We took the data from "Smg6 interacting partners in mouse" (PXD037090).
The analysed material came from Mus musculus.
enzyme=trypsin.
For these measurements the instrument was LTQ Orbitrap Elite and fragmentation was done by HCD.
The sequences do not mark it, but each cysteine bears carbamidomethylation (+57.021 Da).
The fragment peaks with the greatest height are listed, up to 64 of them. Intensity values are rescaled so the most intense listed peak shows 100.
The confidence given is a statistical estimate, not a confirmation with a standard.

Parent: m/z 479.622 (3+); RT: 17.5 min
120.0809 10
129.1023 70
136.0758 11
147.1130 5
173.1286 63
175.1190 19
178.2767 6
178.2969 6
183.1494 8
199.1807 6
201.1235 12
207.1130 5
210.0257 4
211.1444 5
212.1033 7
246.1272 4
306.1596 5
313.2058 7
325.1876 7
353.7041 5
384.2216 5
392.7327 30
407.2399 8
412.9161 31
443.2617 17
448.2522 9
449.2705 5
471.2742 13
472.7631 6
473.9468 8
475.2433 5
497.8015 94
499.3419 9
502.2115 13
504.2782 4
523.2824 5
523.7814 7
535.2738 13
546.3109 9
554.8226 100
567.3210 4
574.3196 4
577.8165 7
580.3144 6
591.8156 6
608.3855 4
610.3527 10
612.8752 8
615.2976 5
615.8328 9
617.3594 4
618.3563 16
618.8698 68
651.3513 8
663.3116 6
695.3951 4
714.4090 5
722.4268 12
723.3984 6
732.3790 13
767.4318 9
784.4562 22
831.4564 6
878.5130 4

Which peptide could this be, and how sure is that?
SLKNPIPLWGRR, 99%

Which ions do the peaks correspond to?
a2	173.13
y1	175.12
int. PI-28	183.15
b2	201.12
int. PI	211.14
int. NP	212.10
int. NPI	325.19
y6-17^2+	384.22
y6^2+	392.73
y10^3+	412.92
b4	443.26
y7^2+	449.27
parent-17^3+	473.95
y8^2+	497.80
b5-17	523.28
y9-17^2+	546.31
y9^2+	554.82
y4	574.32
y10-17^2+	610.35
y10^2+	618.87
y6-17	767.43
y6	784.46